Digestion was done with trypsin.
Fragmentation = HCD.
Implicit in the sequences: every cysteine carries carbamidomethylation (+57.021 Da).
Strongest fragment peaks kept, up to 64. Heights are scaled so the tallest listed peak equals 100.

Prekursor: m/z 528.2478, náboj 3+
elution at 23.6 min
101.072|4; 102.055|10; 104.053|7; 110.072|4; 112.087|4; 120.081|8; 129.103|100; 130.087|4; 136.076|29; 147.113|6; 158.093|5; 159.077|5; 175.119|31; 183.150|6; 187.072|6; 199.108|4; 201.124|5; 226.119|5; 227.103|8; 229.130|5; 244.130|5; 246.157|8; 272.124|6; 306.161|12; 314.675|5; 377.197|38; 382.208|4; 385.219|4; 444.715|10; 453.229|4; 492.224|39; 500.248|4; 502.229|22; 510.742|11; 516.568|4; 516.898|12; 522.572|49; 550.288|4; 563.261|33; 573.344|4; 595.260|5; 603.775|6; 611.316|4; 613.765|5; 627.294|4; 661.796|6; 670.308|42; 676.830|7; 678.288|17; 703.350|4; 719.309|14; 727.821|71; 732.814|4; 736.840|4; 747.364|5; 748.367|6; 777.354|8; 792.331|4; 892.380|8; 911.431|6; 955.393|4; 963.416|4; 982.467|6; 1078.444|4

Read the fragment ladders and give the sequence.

The precursor's neutral mass is 1581.722 Da, given m/z 528.2478 and charge 3+.

The y ions, taken from the C-terminus, build up from water plus a proton (19.018):
y1 175.119: +156.101 = R
y2 246.157: +71.038 = A
y3 377.197: +131.040 = M
y4 492.224: +115.027 = D
y5 563.261: +71.037 = A
y6 678.288: +115.027 = D
y7 792.331: +114.043 = N
y8 955.393: +163.062 = Y
Delta mass, final y ion to intact peptide (MH+): 627.34 = a gap, not read here

Sequence with mass gaps: (627.34 Da)YNDADMAR.

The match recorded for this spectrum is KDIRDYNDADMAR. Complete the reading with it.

The gap of 627.34 is KDIRD, calculated 627.334.
The peptide's calculated mass is 1581.721 Da.

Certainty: 99%
Matched peaks:
- 727.821: y12^2
- 522.572: prec-NH3^3
- 670.308: y11^2
- 492.224: y4
- 377.197: y3
- 563.261: y5
- 175.119: y1
- 136.076: Imm-Y
- 502.229: b8-NH3^2
- 678.288: y6
- 719.309: y12-NH3^2
- 306.161: b5-NH3^2
- 510.742: b8^2
- 444.715: b7-NH3^2
- 246.157: y2
- 227.103: b2-NH3
- 104.053: Imm-M
- 187.072: int(DA)
- 661.796: y11-NH3^2
- 603.775: b10^2
- 314.675: b5^2
- 158.093: y1-NH3
- 595.260: b10-NH3^2
- 159.077: int(DA-CO)
- 244.130: b2
- 613.765: y10^2
- 226.119: b2-H2O
- 229.130: y2-NH3
- 453.229: b7^2
- 792.331: y7
- 611.316: b5-NH3
- 112.087: Imm-R-NH3
- 500.248: int(DIRD)
- 385.219: int(DIR)
- 955.393: y8